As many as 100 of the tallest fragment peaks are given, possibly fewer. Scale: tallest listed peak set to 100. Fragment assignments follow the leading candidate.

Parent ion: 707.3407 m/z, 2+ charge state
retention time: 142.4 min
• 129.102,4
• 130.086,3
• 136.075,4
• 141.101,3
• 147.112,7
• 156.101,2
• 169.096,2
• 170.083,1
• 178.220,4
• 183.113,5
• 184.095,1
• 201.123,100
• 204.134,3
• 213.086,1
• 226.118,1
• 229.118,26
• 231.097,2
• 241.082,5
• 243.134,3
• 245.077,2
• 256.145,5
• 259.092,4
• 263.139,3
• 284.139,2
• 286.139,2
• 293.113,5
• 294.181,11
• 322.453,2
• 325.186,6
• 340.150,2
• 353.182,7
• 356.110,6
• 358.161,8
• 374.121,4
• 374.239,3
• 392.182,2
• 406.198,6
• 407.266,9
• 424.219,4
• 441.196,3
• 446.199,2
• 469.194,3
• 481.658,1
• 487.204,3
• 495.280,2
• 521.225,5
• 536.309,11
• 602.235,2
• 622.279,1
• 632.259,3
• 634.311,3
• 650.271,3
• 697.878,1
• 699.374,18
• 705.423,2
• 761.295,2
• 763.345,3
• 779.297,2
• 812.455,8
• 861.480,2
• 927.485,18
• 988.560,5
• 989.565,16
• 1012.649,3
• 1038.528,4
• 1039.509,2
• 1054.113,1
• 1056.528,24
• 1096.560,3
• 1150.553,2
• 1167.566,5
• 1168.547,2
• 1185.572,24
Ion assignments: 147.112 -> y1+ +K, 294.181 -> y2+ +F, 407.266 -> y3+ +L, 536.309 -> y4+ +E, 699.374 -> y5+ +Y, 812.455 -> y6+ +L, 927.485 -> y7+ +D, 1056.528 -> y8+ +E, 1185.572 -> y9+ +E, 229.118 -> b2+ +DL, 358.161 -> b3+ +E, 487.204 -> b4+ +E, 602.235 -> b5+ +D, 129.102 -> y1-H2O+, 130.086 -> y1-NH3+, 1038.528 -> y8-H2O+, 1039.509 -> y8-NH3+, 1167.566 -> y9-H2O+, 1168.547 -> y9-NH3+, 340.150 -> b3-H2O+, 469.194 -> b4-H2O+, 201.123 -> a2+, 231.097 -> EE-CO internal, 241.082 -> EE-H2O internal, 243.134 -> LE internal, 245.077 -> ED internal, 259.092 -> EE internal, 293.113 -> YE internal, 356.110 -> EED-H2O internal, 374.121 -> EED internal, 392.182 -> DLY internal, 406.198 -> LYE internal, 521.225 -> EDLY internal, 136.075 -> imm. Y
Candidates:
1. DLEEDLYELFK, 99%
PTMs: none | Monoisotopic mass: 1412.6711 Da | Error: -3.0 ppm | Bonds covered: 9 of 10 | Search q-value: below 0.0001 | Protein: Phosphatidylinositol 4-kinase type 2-alpha (PI4K2A, Q9BTU6) | Residues: 396-406 | Protein's organism: Homo sapiens

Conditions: The sample was sourced from Homo sapiens. Experimental condition: material: retinal pigment epithelium, organelle-enriched fraction; clinical group: no AMD (Minnesota Grading System stage 1). Proteins were cut into peptides with trypsin. Acquisition instrument: Orbitrap Fusion Lumos.